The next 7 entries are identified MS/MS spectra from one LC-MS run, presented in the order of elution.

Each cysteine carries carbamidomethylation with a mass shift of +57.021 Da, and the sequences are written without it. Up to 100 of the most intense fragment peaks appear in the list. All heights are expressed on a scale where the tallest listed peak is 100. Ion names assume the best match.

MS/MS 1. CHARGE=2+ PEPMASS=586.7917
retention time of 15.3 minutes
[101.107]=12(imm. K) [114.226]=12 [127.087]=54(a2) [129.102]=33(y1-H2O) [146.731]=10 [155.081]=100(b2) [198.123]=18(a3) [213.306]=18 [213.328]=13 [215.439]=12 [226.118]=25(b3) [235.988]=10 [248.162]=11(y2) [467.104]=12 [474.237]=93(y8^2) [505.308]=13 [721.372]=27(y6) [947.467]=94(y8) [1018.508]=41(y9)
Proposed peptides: {"GPAPESEKETK": "very high"}
Modifications: none; Share of listed intensity explained: 84%; Protein's organism: Mus musculus

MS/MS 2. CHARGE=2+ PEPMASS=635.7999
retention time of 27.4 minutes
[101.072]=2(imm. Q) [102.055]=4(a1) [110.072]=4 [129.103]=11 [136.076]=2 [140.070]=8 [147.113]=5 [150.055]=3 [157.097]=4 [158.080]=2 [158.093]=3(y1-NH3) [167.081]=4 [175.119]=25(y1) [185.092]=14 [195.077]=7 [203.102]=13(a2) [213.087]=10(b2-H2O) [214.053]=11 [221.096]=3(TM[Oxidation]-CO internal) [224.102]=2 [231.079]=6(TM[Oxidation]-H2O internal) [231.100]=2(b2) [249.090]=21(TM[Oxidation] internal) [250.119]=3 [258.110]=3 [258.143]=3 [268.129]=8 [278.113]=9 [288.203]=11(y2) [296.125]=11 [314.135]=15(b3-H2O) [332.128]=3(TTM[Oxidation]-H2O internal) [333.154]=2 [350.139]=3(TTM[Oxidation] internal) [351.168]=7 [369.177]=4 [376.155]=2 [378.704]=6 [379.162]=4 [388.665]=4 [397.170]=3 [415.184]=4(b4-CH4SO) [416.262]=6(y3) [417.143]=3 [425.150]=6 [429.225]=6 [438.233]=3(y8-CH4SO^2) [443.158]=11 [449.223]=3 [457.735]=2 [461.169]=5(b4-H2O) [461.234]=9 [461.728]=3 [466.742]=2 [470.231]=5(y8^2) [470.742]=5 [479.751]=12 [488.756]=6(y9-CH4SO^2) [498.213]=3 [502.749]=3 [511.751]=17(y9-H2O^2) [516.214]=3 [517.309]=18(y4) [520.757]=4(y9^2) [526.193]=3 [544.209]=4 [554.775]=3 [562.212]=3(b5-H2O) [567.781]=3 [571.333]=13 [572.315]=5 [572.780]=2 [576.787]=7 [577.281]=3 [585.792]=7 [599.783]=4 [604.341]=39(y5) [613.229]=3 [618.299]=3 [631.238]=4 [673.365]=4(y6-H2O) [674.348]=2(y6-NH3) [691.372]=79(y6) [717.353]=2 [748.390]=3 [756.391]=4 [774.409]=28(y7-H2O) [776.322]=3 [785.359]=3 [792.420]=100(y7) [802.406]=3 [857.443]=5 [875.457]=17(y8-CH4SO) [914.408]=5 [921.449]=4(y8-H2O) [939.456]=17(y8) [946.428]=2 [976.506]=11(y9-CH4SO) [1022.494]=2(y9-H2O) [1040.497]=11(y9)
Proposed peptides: {"ETTM[Oxidation]TSSTQIR": "very high"}
Modifications: oxidation on M4; Share of listed intensity explained: 62%; Protein's organism: Mus musculus

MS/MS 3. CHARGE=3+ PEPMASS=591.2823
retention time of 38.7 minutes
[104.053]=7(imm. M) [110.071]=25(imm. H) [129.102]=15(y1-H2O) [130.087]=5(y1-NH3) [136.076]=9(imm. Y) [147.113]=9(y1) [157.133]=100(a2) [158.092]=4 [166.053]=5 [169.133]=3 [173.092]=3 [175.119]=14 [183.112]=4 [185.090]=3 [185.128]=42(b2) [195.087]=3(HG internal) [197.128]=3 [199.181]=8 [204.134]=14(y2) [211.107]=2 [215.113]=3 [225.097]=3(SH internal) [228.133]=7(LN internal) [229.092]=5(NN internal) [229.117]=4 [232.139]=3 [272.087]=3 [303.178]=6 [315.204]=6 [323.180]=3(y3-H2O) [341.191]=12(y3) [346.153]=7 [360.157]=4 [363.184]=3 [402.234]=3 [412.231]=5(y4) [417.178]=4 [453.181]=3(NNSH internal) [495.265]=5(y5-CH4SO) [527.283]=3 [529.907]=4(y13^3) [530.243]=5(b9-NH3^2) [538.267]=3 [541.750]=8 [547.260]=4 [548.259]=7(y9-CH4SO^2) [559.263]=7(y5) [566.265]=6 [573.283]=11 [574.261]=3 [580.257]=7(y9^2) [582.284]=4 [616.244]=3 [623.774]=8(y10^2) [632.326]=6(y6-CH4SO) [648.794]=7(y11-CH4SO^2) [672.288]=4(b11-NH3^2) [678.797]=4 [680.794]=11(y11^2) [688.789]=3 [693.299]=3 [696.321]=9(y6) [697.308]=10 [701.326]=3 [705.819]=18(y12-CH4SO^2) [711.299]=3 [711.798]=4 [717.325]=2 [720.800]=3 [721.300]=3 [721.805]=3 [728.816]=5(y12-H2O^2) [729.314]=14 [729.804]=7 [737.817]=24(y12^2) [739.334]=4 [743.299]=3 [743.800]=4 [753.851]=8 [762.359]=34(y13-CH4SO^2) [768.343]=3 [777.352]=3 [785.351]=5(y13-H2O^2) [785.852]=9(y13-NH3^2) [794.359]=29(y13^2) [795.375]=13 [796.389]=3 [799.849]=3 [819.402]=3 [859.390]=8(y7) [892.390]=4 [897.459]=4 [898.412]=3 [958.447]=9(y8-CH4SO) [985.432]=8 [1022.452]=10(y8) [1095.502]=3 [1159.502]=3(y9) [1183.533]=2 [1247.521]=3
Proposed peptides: {"ALLNNSHYYHM[Oxidation]AHGK": "very high"}
Modifications: oxidation on M11; Share of listed intensity explained: 64%; Protein's organism: Mus musculus

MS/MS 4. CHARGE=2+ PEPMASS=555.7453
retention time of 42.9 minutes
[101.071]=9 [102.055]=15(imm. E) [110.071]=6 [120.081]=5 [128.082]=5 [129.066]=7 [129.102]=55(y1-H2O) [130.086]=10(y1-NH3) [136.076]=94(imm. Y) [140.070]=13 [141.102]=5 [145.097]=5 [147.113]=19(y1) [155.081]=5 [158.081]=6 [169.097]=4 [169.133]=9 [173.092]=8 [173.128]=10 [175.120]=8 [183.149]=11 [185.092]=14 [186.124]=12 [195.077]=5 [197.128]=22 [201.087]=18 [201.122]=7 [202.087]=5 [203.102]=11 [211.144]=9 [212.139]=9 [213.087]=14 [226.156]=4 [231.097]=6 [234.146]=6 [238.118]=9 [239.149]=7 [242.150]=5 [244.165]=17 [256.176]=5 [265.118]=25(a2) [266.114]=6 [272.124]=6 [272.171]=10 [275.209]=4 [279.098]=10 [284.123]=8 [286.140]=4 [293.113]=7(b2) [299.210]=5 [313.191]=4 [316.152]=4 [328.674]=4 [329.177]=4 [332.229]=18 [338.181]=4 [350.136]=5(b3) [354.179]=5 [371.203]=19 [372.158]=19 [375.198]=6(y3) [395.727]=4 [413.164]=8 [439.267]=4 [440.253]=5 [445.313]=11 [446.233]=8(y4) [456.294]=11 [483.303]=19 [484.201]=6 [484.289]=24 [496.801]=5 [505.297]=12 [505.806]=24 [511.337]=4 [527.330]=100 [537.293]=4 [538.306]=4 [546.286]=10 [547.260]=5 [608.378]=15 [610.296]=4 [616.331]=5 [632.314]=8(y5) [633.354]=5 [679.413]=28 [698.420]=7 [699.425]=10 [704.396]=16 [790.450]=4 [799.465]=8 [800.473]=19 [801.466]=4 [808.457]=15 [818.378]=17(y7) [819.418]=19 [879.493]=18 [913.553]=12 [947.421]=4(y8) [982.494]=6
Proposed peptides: {"YEGEWANNK": "very high"}
Modifications: none; Share of listed intensity explained: 24%; Protein's organism: Mus musculus
Apparently also in the isolation window: GAYDAQGTLSK (2+), giving b2 = 129.066, y2 = 234.146, y5 = 505.297, y6 = 633.354, y7 = 704.396, y8 = 819.418

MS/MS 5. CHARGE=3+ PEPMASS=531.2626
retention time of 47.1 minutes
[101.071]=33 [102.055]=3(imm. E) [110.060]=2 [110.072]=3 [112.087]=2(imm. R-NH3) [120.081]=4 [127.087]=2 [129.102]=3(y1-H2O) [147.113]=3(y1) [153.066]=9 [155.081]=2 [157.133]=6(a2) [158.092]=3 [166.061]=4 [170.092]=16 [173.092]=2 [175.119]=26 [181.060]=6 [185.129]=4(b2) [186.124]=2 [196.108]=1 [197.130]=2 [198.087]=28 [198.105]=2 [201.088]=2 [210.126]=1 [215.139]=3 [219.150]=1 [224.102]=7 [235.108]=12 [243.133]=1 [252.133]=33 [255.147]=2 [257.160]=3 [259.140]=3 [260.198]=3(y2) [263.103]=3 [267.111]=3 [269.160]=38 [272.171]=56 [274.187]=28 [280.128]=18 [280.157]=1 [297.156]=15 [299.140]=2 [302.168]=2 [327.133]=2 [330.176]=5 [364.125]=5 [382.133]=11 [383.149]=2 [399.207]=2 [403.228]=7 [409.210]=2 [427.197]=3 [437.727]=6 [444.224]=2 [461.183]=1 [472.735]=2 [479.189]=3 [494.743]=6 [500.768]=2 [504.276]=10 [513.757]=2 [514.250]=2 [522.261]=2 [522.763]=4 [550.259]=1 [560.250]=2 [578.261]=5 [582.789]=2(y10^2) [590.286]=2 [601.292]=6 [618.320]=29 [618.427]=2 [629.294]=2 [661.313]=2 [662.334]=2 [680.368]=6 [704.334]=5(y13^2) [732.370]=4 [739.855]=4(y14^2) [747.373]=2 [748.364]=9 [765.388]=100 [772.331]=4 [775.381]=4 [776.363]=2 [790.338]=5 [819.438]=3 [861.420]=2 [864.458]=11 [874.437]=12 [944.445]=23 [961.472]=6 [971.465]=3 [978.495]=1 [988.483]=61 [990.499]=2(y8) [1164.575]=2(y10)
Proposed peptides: {"LAGGESSCEGRVELK": "high"}
Modifications: only the fixed ones; Share of listed intensity explained: 5%; Protein's organism: Mus musculus

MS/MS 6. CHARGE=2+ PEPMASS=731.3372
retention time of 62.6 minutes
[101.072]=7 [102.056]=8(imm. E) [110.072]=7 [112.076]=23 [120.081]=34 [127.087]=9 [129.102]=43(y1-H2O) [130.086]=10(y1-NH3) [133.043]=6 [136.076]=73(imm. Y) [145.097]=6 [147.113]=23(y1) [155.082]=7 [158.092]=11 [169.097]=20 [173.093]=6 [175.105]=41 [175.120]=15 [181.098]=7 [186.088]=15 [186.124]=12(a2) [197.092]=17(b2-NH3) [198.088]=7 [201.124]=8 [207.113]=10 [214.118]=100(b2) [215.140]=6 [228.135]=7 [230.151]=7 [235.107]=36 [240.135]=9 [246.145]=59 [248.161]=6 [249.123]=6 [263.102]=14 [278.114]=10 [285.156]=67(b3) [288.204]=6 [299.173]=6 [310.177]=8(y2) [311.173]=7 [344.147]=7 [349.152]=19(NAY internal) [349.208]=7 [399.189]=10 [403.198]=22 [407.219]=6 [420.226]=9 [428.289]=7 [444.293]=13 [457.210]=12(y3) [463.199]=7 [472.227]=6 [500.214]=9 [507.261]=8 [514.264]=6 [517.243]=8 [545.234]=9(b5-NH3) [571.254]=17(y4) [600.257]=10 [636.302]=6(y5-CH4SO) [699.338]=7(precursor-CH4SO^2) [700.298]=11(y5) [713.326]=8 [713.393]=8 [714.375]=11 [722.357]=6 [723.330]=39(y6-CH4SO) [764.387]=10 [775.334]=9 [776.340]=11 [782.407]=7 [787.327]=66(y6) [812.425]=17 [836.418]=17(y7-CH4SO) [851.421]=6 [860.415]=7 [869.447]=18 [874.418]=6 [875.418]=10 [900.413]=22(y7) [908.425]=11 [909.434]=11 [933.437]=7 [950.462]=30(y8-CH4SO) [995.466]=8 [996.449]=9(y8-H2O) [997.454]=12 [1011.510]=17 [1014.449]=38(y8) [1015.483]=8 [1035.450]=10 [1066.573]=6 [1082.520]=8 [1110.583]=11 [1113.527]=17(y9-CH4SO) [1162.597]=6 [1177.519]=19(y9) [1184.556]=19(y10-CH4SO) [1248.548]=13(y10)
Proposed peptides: {"VNAYNISENM[Oxidation]YK": "very high"}
Modifications: oxidation on M10; Share of listed intensity explained: 48%; Protein's organism: Mus musculus

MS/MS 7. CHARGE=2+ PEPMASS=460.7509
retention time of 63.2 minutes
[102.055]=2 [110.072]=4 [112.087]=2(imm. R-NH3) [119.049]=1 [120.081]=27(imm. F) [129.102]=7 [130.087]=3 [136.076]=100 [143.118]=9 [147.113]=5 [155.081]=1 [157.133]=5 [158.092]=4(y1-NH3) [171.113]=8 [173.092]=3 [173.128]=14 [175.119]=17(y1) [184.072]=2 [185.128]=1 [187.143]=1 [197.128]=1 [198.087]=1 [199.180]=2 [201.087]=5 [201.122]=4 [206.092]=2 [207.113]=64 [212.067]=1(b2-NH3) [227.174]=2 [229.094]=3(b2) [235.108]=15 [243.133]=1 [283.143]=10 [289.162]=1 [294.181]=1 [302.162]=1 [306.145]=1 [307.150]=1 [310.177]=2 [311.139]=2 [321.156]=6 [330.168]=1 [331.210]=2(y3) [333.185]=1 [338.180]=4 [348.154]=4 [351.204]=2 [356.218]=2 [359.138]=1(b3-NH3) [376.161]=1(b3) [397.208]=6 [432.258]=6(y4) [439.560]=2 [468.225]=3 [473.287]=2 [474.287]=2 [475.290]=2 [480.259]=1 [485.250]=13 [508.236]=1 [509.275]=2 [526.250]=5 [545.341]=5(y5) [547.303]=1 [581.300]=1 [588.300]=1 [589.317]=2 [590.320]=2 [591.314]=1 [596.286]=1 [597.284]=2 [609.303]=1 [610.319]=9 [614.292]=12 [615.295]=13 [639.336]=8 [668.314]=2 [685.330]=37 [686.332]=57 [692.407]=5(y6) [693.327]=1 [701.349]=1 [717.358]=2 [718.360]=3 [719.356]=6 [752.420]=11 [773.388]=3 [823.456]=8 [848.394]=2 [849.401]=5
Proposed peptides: {"NNFITGVR": "high"}
Modifications: none; Share of listed intensity explained: 12%; Protein's organism: Mus musculus
Apparently also in the isolation window: AYAEFYR (2+), giving b2 = 235.108, b3 = 306.145, y2 = 338.180, y3 = 485.250, y4 = 614.292, y5 = 685.330, y6 = 848.394

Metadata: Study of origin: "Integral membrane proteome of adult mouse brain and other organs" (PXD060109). Species sampled: Mus musculus. Conditions of this sample: genotype: wild type; material: skeletal muscle; extract: integral membrane fraction (carbonate-extracted); time: adult. Digestion protease: trypsin.